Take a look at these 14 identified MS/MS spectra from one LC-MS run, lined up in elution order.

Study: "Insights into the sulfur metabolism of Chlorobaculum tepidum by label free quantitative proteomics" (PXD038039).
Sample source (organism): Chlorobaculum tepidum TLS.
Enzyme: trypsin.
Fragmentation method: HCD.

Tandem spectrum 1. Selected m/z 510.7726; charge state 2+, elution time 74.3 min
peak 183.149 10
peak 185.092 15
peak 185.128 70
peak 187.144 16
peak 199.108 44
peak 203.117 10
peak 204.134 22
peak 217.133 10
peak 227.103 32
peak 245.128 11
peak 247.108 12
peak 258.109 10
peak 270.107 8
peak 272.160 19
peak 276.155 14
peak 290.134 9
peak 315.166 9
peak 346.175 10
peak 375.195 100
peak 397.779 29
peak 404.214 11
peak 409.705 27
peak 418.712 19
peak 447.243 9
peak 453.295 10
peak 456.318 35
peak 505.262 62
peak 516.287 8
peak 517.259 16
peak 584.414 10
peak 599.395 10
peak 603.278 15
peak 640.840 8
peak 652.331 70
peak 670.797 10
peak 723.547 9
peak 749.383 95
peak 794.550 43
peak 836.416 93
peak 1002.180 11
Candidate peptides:
1. ALSPFTQEK (near certain, 99%)
Marked peaks:
peak 183.149 10 (?)
peak 185.092 15 (int SP)
peak 185.128 70 (b2)
peak 187.144 16 (?)
peak 199.108 44 (?)
peak 203.117 10 (?)
peak 204.134 22 (?)
peak 217.133 10 (int PF-CO)
peak 227.103 32 (?)
peak 245.128 11 (int PF)
peak 247.108 12 (?)
peak 258.109 10 (int QE)
peak 270.107 8 (?)
peak 272.160 19 (b3)
peak 276.155 14 (y2)
peak 290.134 9 (?)
peak 315.166 9 (?)
peak 346.175 10 (int PFT)
peak 375.195 100 (y6++)
peak 397.779 29 (?)
peak 404.214 11 (y3)
peak 409.705 27 (y7-H2O++)
peak 418.712 19 (y7++)
peak 447.243 9 (?)
peak 453.295 10 (?)
peak 456.318 35 (?)
peak 505.262 62 (y4)
peak 516.287 8 (b5)
peak 517.259 16 (?)
peak 584.414 10 (?)
peak 599.395 10 (?)
peak 603.278 15 (int PFTQE)
peak 640.840 8 (?)
peak 652.331 70 (y5)
peak 670.797 10 (?)
peak 723.547 9 (?)
peak 749.383 95 (y6)
peak 794.550 43 (?)
peak 836.416 93 (y7)
peak 1002.180 11 (?)

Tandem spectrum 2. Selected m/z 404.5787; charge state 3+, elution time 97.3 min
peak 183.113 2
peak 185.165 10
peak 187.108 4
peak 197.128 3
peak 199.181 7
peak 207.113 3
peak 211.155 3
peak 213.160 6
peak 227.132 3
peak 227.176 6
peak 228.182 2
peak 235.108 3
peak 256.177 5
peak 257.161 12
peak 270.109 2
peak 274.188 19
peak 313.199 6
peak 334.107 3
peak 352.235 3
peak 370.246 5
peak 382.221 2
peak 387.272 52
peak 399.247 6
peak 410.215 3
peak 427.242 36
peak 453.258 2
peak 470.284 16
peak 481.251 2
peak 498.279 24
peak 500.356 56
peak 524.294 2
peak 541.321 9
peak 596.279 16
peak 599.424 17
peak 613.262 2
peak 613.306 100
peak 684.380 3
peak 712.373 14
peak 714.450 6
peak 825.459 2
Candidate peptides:
1. RVGNADVLLVR (near certain, 99%)
Marked peaks:
peak 183.113 2 (?)
peak 185.165 10 (int VL-CO)
peak 187.108 4 (?)
peak 197.128 3 (?)
peak 199.181 7 (int LL-CO)
peak 207.113 3 (?)
peak 211.155 3 (?)
peak 213.160 6 (int VL)
peak 227.132 3 (?)
peak 227.176 6 (int LL)
peak 228.182 2 (a2)
peak 235.108 3 (?)
peak 256.177 5 (b2)
peak 257.161 12 (y2-NH3)
peak 270.109 2 (?)
peak 274.188 19 (y2)
peak 313.199 6 (b3)
peak 334.107 3 (?)
peak 352.235 3 (?)
peak 370.246 5 (y3-NH3)
peak 382.221 2 (?)
peak 387.272 52 (y3)
peak 399.247 6 (a4)
peak 410.215 3 (b4-NH3)
peak 427.242 36 (b4)
peak 453.258 2 (?)
peak 470.284 16 (a5)
peak 481.251 2 (b5-NH3)
peak 498.279 24 (b5)
peak 500.356 56 (y4)
peak 524.294 2 (?)
peak 541.321 9 (?)
peak 596.279 16 (b6-NH3)
peak 599.424 17 (y5)
peak 613.262 2 (?)
peak 613.306 100 (b6)
peak 684.380 3 (a7)
peak 712.373 14 (b7)
peak 714.450 6 (y6)
peak 825.459 2 (b8)

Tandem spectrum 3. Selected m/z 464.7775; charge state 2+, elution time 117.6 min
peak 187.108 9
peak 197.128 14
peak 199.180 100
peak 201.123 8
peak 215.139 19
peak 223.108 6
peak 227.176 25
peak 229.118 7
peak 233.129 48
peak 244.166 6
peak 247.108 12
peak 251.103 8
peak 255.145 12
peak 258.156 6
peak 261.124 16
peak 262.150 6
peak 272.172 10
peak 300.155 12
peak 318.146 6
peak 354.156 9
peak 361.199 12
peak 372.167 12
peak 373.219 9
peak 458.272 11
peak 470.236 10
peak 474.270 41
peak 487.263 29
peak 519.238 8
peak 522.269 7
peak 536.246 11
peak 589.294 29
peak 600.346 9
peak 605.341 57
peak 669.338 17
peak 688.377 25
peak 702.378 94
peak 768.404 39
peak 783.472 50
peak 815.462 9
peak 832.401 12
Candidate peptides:
1. LILDALDR (near certain, 98%)
Marked peaks:
peak 187.108 9 (?)
peak 197.128 14 (?)
peak 199.180 100 (a2)
peak 201.123 8 (?)
peak 215.139 19 (?)
peak 223.108 6 (?)
peak 227.176 25 (b2)
peak 229.118 7 (?)
peak 233.129 48 (?)
peak 244.166 6 (?)
peak 247.108 12 (?)
peak 251.103 8 (?)
peak 255.145 12 (?)
peak 258.156 6 (?)
peak 261.124 16 (?)
peak 262.150 6 (?)
peak 272.172 10 (?)
peak 300.155 12 (int LDA)
peak 318.146 6 (?)
peak 354.156 9 (?)
peak 361.199 12 (?)
peak 372.167 12 (?)
peak 373.219 9 (?)
peak 458.272 11 (?)
peak 470.236 10 (?)
peak 474.270 41 (y4)
peak 487.263 29 (?)
peak 519.238 8 (?)
peak 522.269 7 (?)
peak 536.246 11 (?)
peak 589.294 29 (y5)
peak 600.346 9 (?)
peak 605.341 57 (?)
peak 669.338 17 (?)
peak 688.377 25 (?)
peak 702.378 94 (y6)
peak 768.404 39 (?)
peak 783.472 50 (?)
peak 815.462 9 (y7)
peak 832.401 12 (?)

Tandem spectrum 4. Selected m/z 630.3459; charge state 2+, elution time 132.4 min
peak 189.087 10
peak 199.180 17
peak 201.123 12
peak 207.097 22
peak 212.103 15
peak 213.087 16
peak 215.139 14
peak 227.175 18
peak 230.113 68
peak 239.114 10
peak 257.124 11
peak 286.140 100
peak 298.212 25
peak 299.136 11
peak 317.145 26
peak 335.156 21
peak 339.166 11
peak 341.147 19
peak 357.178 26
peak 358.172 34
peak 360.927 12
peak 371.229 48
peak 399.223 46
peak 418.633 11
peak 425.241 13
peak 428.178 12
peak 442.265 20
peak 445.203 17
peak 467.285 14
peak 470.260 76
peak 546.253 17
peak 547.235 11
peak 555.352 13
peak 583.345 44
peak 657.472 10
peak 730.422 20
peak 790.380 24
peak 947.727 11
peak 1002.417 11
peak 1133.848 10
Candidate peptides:
1. IGDILAITQQTS (very likely, 90%)
Marked peaks:
peak 189.087 10 (y2-H2O)
peak 199.180 17 (?)
peak 201.123 12 (?)
peak 207.097 22 (y2)
peak 212.103 15 (?)
peak 213.087 16 (?)
peak 215.139 14 (?)
peak 227.175 18 (?)
peak 230.113 68 (?)
peak 239.114 10 (?)
peak 257.124 11 (?)
peak 286.140 100 (b3)
peak 298.212 25 (int ILA)
peak 299.136 11 (?)
peak 317.145 26 (y3-H2O)
peak 335.156 21 (y3)
peak 339.166 11 (?)
peak 341.147 19 (?)
peak 357.178 26 (?)
peak 358.172 34 (int TQQ)
peak 360.927 12 (?)
peak 371.229 48 (a4)
peak 399.223 46 (b4)
peak 418.633 11 (?)
peak 425.241 13 (?)
peak 428.178 12 (?)
peak 442.265 20 (?)
peak 445.203 17 (y4-H2O)
peak 467.285 14 (?)
peak 470.260 76 (?)
peak 546.253 17 (y5-H2O)
peak 547.235 11 (y5-NH3)
peak 555.352 13 (a6)
peak 583.345 44 (b6)
peak 657.472 10 (?)
peak 730.422 20 (?)
peak 790.380 24 (?)
peak 947.727 11 (?)
peak 1002.417 11 (?)
peak 1133.848 10 (?)

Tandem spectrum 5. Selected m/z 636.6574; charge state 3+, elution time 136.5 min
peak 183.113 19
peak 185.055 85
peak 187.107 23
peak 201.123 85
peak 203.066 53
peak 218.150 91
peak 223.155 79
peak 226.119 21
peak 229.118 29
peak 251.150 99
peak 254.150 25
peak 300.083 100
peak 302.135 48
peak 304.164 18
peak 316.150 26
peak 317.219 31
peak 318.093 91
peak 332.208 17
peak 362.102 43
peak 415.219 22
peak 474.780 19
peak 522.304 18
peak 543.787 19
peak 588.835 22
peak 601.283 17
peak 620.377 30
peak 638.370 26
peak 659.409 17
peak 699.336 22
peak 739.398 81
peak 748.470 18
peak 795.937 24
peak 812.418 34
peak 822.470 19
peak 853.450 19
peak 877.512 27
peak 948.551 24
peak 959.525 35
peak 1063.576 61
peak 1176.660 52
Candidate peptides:
1. DSDISDVLDAEKGFVVAK (near certain, 99%)
Marked peaks:
peak 183.113 19 (?)
peak 185.055 85 (b2-H2O)
peak 187.107 23 (?)
peak 201.123 85 (y2-NH3)
peak 203.066 53 (b2)
peak 218.150 91 (y2)
peak 223.155 79 (?)
peak 226.119 21 (?)
peak 229.118 29 (int DI)
peak 251.150 99 (?)
peak 254.150 25 (?)
peak 300.083 100 (b3-H2O)
peak 302.135 48 (int SDV)
peak 304.164 18 (int GFV)
peak 316.150 26 (int SDI)
peak 317.219 31 (y3)
peak 318.093 91 (b3)
peak 332.208 17 (?)
peak 362.102 43 (?)
peak 415.219 22 (int ISDV)
peak 474.780 19 (y9++)
peak 522.304 18 (?)
peak 543.787 19 (?)
peak 588.835 22 (y11++)
peak 601.283 17 (?)
peak 620.377 30 (y6)
peak 638.370 26 (y12++)
peak 659.409 17 (?)
peak 699.336 22 (?)
peak 739.398 81 (y14++)
peak 748.470 18 (y7)
peak 795.937 24 (y15++)
peak 812.418 34 (?)
peak 822.470 19 (?)
peak 853.450 19 (y16++)
peak 877.512 27 (y8)
peak 948.551 24 (y9)
peak 959.525 35 (?)
peak 1063.576 61 (y10)
peak 1176.660 52 (y11)

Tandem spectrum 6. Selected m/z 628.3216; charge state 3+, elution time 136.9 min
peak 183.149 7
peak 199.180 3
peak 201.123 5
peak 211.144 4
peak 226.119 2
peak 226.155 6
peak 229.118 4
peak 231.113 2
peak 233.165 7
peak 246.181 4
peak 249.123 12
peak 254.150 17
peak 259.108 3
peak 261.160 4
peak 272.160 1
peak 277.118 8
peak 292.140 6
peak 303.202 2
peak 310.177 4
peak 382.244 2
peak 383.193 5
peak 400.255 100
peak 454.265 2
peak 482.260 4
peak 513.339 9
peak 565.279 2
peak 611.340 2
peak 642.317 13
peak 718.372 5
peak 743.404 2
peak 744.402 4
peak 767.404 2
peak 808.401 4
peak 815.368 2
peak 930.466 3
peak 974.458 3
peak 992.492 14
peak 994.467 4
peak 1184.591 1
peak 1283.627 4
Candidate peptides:
1. EFIPLPGHPDELVEYK (very likely, 90%)
Marked peaks:
peak 183.149 7 (?)
peak 199.180 3 (?)
peak 201.123 5 (?)
peak 211.144 4 (?)
peak 226.119 2 (?)
peak 226.155 6 (?)
peak 229.118 4 (?)
peak 231.113 2 (?)
peak 233.165 7 (?)
peak 246.181 4 (?)
peak 249.123 12 (a2)
peak 254.150 17 (?)
peak 259.108 3 (b2-H2O)
peak 261.160 4 (?)
peak 272.160 1 (?)
peak 277.118 8 (b2)
peak 292.140 6 (int PGH)
peak 303.202 2 (?)
peak 310.177 4 (y2)
peak 382.244 2 (?)
peak 383.193 5 (?)
peak 400.255 100 (?)
peak 454.265 2 (?)
peak 482.260 4 (?)
peak 513.339 9 (?)
peak 565.279 2 (y9++)
peak 611.340 2 (?)
peak 642.317 13 (y11++)
peak 718.372 5 (?)
peak 743.404 2 (?)
peak 744.402 4 (?)
peak 767.404 2 (?)
peak 808.401 4 (?)
peak 815.368 2 (?)
peak 930.466 3 (?)
peak 974.458 3 (?)
peak 992.492 14 (y8)
peak 994.467 4 (?)
peak 1184.591 1 (?)
peak 1283.627 4 (y11)

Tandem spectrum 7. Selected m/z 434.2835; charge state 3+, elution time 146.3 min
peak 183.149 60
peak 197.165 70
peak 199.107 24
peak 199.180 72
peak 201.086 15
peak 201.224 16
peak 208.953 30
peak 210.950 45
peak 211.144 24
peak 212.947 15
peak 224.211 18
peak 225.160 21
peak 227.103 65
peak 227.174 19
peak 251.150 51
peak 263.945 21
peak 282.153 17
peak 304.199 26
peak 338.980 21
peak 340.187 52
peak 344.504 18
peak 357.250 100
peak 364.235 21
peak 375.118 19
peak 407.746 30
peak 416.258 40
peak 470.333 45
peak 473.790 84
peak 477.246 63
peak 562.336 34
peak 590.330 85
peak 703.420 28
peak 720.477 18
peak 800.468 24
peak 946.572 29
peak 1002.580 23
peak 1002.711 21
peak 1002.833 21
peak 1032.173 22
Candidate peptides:
1. KILPEIHIPLK (near certain, 99%)
Marked peaks:
peak 183.149 60 (?)
peak 197.165 70 (?)
peak 199.107 24 (?)
peak 199.180 72 (?)
peak 201.086 15 (?)
peak 201.224 16 (?)
peak 208.953 30 (?)
peak 210.950 45 (?)
peak 211.144 24 (?)
peak 212.947 15 (?)
peak 224.211 18 (?)
peak 225.160 21 (b2-NH3)
peak 227.103 65 (?)
peak 227.174 19 (?)
peak 251.150 51 (?)
peak 263.945 21 (?)
peak 282.153 17 (?)
peak 304.199 26 (y5++)
peak 338.980 21 (?)
peak 340.187 52 (int LPE)
peak 344.504 18 (?)
peak 357.250 100 (y3)
peak 364.235 21 (int IHI)
peak 375.118 19 (?)
peak 407.746 30 (b7-NH3++)
peak 416.258 40 (b7++)
peak 470.333 45 (y4)
peak 473.790 84 (y8++)
peak 477.246 63 (int PEIH)
peak 562.336 34 (?)
peak 590.330 85 (int PEIHI)
peak 703.420 28 (?)
peak 720.477 18 (y6)
peak 800.468 24 (?)
peak 946.572 29 (y8)
peak 1002.580 23 (?)
peak 1002.711 21 (?)
peak 1002.833 21 (?)
peak 1032.173 22 (?)

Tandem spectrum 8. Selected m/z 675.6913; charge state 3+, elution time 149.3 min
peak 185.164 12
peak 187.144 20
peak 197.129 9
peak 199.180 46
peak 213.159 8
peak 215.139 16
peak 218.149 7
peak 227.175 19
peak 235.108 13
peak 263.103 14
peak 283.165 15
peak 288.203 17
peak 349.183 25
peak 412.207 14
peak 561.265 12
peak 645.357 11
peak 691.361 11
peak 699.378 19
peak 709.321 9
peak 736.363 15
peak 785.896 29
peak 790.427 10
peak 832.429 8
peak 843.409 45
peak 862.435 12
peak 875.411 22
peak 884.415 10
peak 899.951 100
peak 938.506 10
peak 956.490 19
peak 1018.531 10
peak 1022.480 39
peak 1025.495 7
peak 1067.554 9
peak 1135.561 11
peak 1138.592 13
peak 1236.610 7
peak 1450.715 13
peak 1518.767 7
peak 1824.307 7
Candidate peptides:
1. IILDVTETFYRIPDSSR (very likely, 90%)
Marked peaks:
peak 185.164 12 (?)
peak 187.144 20 (?)
peak 197.129 9 (?)
peak 199.180 46 (a2)
peak 213.159 8 (?)
peak 215.139 16 (?)
peak 218.149 7 (?)
peak 227.175 19 (b2)
peak 235.108 13 (?)
peak 263.103 14 (?)
peak 283.165 15 (?)
peak 288.203 17 (?)
peak 349.183 25 (y3)
peak 412.207 14 (?)
peak 561.265 12 (y5)
peak 645.357 11 (?)
peak 691.361 11 (?)
peak 699.378 19 (?)
peak 709.321 9 (?)
peak 736.363 15 (y12++)
peak 785.896 29 (y13++)
peak 790.427 10 (?)
peak 832.429 8 (?)
peak 843.409 45 (y14++)
peak 862.435 12 (?)
peak 875.411 22 (?)
peak 884.415 10 (?)
peak 899.951 100 (y15++)
peak 938.506 10 (?)
peak 956.490 19 (y16++)
peak 1018.531 10 (?)
peak 1022.480 39 (?)
peak 1025.495 7 (?)
peak 1067.554 9 (?)
peak 1135.561 11 (?)
peak 1138.592 13 (?)
peak 1236.610 7 (?)
peak 1450.715 13 (?)
peak 1518.767 7 (?)
peak 1824.307 7 (?)
Likely interfering peptide: LTIFDDELDLR, 2+, precursor 675.35. Ions: 215.139 [b2], 288.203 [y2], 645.357 [y5], 875.411 [y7], 1022.480 [y8], 1135.561 [y9], 1236.610 [y10]

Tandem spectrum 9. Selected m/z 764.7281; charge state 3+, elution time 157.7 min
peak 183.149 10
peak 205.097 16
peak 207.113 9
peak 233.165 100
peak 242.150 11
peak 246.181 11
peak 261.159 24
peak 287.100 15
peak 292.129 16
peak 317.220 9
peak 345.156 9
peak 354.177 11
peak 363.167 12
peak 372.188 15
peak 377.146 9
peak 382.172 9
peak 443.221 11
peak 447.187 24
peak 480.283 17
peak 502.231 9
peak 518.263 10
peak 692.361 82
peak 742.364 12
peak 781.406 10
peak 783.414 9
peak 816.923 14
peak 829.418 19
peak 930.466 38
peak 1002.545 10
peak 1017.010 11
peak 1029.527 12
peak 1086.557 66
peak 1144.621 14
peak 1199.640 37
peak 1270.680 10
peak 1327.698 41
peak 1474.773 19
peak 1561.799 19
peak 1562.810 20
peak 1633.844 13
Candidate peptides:
1. LFGGDGLASFGALGVTHPDYAVK (near certain, 99%)
Marked peaks:
peak 183.149 10 (?)
peak 205.097 16 (int FG)
peak 207.113 9 (?)
peak 233.165 100 (a2)
peak 242.150 11 (int GLA)
peak 246.181 11 (y2)
peak 261.159 24 (b2)
peak 287.100 15 (int GGDG)
peak 292.129 16 (int SFG)
peak 317.220 9 (y3)
peak 345.156 9 (?)
peak 354.177 11 (?)
peak 363.167 12 (int ASFG)
peak 372.188 15 (?)
peak 377.146 9 (int FGGD)
peak 382.172 9 (?)
peak 443.221 11 (?)
peak 447.187 24 (int PDYA)
peak 480.283 17 (y4)
peak 502.231 9 (?)
peak 518.263 10 (?)
peak 692.361 82 (y6)
peak 742.364 12 (?)
peak 781.406 10 (y15++)
peak 783.414 9 (?)
peak 816.923 14 (y16++)
peak 829.418 19 (y7)
peak 930.466 38 (y8)
peak 1002.545 10 (?)
peak 1017.010 11 (?)
peak 1029.527 12 (y9)
peak 1086.557 66 (y10)
peak 1144.621 14 (?)
peak 1199.640 37 (y11)
peak 1270.680 10 (y12)
peak 1327.698 41 (y13)
peak 1474.773 19 (y14)
peak 1561.799 19 (y15)
peak 1562.810 20 (y15 iso1)
peak 1633.844 13 (?)

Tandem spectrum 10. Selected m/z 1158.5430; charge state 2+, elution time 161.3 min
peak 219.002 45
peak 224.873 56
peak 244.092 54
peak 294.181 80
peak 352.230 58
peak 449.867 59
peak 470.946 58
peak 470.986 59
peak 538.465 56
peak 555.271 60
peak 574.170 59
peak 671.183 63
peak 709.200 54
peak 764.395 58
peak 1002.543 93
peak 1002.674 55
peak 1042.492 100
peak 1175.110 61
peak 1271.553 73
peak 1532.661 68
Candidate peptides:
1. GADISNILNFNDDYGDAQVFK (very likely, 90%)
Marked peaks:
peak 219.002 45 (?)
peak 224.873 56 (?)
peak 244.092 54 (b3)
peak 294.181 80 (y2)
peak 352.230 58 (?)
peak 449.867 59 (?)
peak 470.946 58 (?)
peak 470.986 59 (?)
peak 538.465 56 (?)
peak 555.271 60 (?)
peak 574.170 59 (?)
peak 671.183 63 (?)
peak 709.200 54 (?)
peak 764.395 58 (y7)
peak 1002.543 93 (?)
peak 1002.674 55 (?)
peak 1042.492 100 (y9)
peak 1175.110 61 (?)
peak 1271.553 73 (y11)
peak 1532.661 68 (y13)

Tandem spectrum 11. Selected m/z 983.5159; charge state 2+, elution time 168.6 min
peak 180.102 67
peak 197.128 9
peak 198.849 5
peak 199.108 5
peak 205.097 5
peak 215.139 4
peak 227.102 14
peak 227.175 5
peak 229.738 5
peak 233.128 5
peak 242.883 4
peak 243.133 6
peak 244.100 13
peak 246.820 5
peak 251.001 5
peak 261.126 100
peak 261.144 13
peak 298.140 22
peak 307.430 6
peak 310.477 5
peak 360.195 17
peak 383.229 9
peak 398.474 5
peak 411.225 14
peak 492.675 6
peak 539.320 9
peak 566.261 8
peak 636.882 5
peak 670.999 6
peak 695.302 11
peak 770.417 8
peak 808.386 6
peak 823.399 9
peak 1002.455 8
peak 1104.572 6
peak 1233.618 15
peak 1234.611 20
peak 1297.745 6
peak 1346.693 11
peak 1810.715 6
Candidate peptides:
1. LM(ox)VPEALKPYTGFEIIE (very likely, 90%)
Marked peaks:
peak 180.102 67 (?)
peak 197.128 9 (b2-CH4SO)
peak 198.849 5 (?)
peak 199.108 5 (?)
peak 205.097 5 (?)
peak 215.139 4 (?)
peak 227.102 14 (?)
peak 227.175 5 (?)
peak 229.738 5 (?)
peak 233.128 5 (a2)
peak 242.883 4 (?)
peak 243.133 6 (y2-H2O)
peak 244.100 13 (?)
peak 246.820 5 (?)
peak 251.001 5 (?)
peak 261.126 100 (b2)
peak 261.144 13 (y2)
peak 298.140 22 (int PEA)
peak 307.430 6 (?)
peak 310.477 5 (?)
peak 360.195 17 (b3)
peak 383.229 9 (?)
peak 398.474 5 (?)
peak 411.225 14 (int PEAL)
peak 492.675 6 (?)
peak 539.320 9 (int PEALK)
peak 566.261 8 (int PYTGF)
peak 636.882 5 (?)
peak 670.999 6 (?)
peak 695.302 11 (int PYTGFE)
peak 770.417 8 (b7)
peak 808.386 6 (?)
peak 823.399 9 (?)
peak 1002.455 8 (?)
peak 1104.572 6 (?)
peak 1233.618 15 (?)
peak 1234.611 20 (?)
peak 1297.745 6 (?)
peak 1346.693 11 (?)
peak 1810.715 6 (?)

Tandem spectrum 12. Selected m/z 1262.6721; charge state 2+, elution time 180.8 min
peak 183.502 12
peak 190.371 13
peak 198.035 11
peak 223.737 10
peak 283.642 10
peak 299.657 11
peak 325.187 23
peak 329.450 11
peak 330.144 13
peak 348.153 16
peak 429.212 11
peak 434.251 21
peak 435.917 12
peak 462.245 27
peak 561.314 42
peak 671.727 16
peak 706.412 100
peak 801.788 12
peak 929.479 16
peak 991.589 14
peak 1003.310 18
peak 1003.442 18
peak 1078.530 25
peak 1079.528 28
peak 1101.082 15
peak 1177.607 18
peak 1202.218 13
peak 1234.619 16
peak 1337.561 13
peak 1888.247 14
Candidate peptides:
1. NPLHVVESAMVGADIATIPYSVIK (very likely, 90%)
Marked peaks:
peak 183.502 12 (?)
peak 190.371 13 (?)
peak 198.035 11 (?)
peak 223.737 10 (?)
peak 283.642 10 (?)
peak 299.657 11 (?)
peak 325.187 23 (b3)
peak 329.450 11 (?)
peak 330.144 13 (int PYS-H2O)
peak 348.153 16 (int PYS)
peak 429.212 11 (?)
peak 434.251 21 (a4)
peak 435.917 12 (?)
peak 462.245 27 (b4)
peak 561.314 42 (b5)
peak 671.727 16 (?)
peak 706.412 100 (y6)
peak 801.788 12 (?)
peak 929.479 16 (b9-H2O)
peak 991.589 14 (y9)
peak 1003.310 18 (?)
peak 1003.442 18 (?)
peak 1078.530 25 (b10)
peak 1079.528 28 (b10 iso1)
peak 1101.082 15 (?)
peak 1177.607 18 (b11)
peak 1202.218 13 (?)
peak 1234.619 16 (b12)
peak 1337.561 13 (?)
peak 1888.247 14 (?)

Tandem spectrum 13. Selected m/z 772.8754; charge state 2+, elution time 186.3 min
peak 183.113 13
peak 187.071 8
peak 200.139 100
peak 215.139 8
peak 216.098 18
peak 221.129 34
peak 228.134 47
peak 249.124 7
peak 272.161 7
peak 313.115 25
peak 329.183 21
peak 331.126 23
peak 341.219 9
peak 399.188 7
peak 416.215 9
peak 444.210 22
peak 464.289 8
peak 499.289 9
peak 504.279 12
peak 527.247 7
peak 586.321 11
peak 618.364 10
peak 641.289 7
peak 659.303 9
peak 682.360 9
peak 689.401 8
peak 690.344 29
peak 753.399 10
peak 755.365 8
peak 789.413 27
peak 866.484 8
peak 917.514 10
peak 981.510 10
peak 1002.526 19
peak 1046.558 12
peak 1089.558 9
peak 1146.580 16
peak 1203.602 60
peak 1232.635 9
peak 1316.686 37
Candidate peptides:
1. TFWEDLAAM(ox)FGIK (very likely, 90%)
Marked peaks:
peak 183.113 13 (?)
peak 187.071 8 (?)
peak 200.139 100 (?)
peak 215.139 8 (?)
peak 216.098 18 (?)
peak 221.129 34 (a2)
peak 228.134 47 (?)
peak 249.124 7 (b2)
peak 272.161 7 (?)
peak 313.115 25 (?)
peak 329.183 21 (?)
peak 331.126 23 (?)
peak 341.219 9 (?)
peak 399.188 7 (?)
peak 416.215 9 (?)
peak 444.210 22 (?)
peak 464.289 8 (y4)
peak 499.289 9 (?)
peak 504.279 12 (?)
peak 527.247 7 (?)
peak 586.321 11 (?)
peak 618.364 10 (y6-CH4SO)
peak 641.289 7 (?)
peak 659.303 9 (?)
peak 682.360 9 (y6)
peak 689.401 8 (y7-CH4SO)
peak 690.344 29 (?)
peak 753.399 10 (y7)
peak 755.365 8 (?)
peak 789.413 27 (?)
peak 866.484 8 (y8)
peak 917.514 10 (y9-CH4SO)
peak 981.510 10 (y9)
peak 1002.526 19 (?)
peak 1046.558 12 (y10-CH4SO)
peak 1089.558 9 (?)
peak 1146.580 16 (?)
peak 1203.602 60 (?)
peak 1232.635 9 (y11-CH4SO)
peak 1316.686 37 (?)

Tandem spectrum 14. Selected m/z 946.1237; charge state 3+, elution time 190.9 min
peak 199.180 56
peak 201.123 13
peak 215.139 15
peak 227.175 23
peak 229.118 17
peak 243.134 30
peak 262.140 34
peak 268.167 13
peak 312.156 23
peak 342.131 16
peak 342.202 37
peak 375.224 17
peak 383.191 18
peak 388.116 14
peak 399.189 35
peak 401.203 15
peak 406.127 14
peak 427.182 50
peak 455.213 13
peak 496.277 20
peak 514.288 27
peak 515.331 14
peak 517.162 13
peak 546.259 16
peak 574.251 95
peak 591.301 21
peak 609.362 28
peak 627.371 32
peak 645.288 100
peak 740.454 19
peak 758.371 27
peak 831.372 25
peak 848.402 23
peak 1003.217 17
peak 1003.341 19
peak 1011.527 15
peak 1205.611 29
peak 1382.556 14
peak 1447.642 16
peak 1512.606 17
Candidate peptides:
1. LIDLTAILEETIEEM(ox)EEQESELDK (very likely, 90%)
Marked peaks:
peak 199.180 56 (a2)
peak 201.123 13 (?)
peak 215.139 15 (?)
peak 227.175 23 (b2)
peak 229.118 17 (?)
peak 243.134 30 (?)
peak 262.140 34 (y2)
peak 268.167 13 (?)
peak 312.156 23 (?)
peak 342.131 16 (?)
peak 342.202 37 (b3)
peak 375.224 17 (y3)
peak 383.191 18 (?)
peak 388.116 14 (int EEM(ox)-H2O)
peak 399.189 35 (?)
peak 401.203 15 (int DLTA)
peak 406.127 14 (int EEM(ox))
peak 427.182 50 (?)
peak 455.213 13 (?)
peak 496.277 20 (?)
peak 514.288 27 (?)
peak 515.331 14 (?)
peak 517.162 13 (?)
peak 546.259 16 (?)
peak 574.251 95 (?)
peak 591.301 21 (y5)
peak 609.362 28 (b6-H2O)
peak 627.371 32 (b6)
peak 645.288 100 (?)
peak 740.454 19 (b7)
peak 758.371 27 (?)
peak 831.372 25 (y7-NH3)
peak 848.402 23 (y7)
peak 1003.217 17 (?)
peak 1003.341 19 (?)
peak 1011.527 15 (?)
peak 1205.611 29 (?)
peak 1382.556 14 (y11)
peak 1447.642 16 (?)
peak 1512.606 17 (?)